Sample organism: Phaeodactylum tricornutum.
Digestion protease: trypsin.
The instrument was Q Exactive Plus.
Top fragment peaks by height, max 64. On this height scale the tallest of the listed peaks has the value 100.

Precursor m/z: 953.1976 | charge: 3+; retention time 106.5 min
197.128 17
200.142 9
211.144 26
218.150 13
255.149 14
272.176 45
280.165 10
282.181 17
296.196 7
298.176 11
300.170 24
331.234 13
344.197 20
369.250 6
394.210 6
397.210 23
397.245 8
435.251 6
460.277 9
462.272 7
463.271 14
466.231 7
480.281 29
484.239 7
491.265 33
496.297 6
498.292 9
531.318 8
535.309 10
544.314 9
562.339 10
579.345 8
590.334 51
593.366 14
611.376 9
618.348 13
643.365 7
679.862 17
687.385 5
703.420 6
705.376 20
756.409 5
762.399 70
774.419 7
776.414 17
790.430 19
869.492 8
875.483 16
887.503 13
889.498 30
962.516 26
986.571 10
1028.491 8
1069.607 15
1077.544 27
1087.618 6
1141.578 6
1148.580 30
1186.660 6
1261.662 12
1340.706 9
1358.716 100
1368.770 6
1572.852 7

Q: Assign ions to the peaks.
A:
197.13: int(PV)
211.14: int(LP)
218.15: y2
272.18: a2
280.17: int(PSL-H2O)
282.18: int(PLA)
298.18: int(PSL)
300.17: b2
331.23: y3
344.20: int(PVF)
394.21: int(VFF)
397.21: int(PLAD)
397.25: int(VPSL)
460.28: y4
484.24: int(PLADS)
491.27: int(PVFF)
496.30: b4
498.29: int(PSLVT)
531.32: y5
590.33: int(PVFFV)
611.38: int(PSLVTL)
618.35: y6
643.37: b5
679.86: y14++
687.39: int(PVFFVP)
705.38: y7
762.40: y8
790.43: b6
875.48: y9
889.50: b7
962.52: y10
1077.54: y11
1148.58: y12
1186.66: b10
1261.66: y13
1340.71: y14-H2O
1358.72: y14
1368.77: b12-H2O
1572.85: y16

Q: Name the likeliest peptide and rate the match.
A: WLPVFFVPSLVTLPLADSLGSSAELAK
ID confidence: firm, 99%
Next best: none in contention

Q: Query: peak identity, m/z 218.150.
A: Peak m/z 218.150 -> y2: the last 2 residues (AK), charge 1+.

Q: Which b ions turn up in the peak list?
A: b2, b4, b5, b6, b7 and b10.

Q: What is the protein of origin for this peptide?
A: LrgB-like protein (PTTT1_LOCUS11163, A0A8J9X4F7), residues 149 to 175.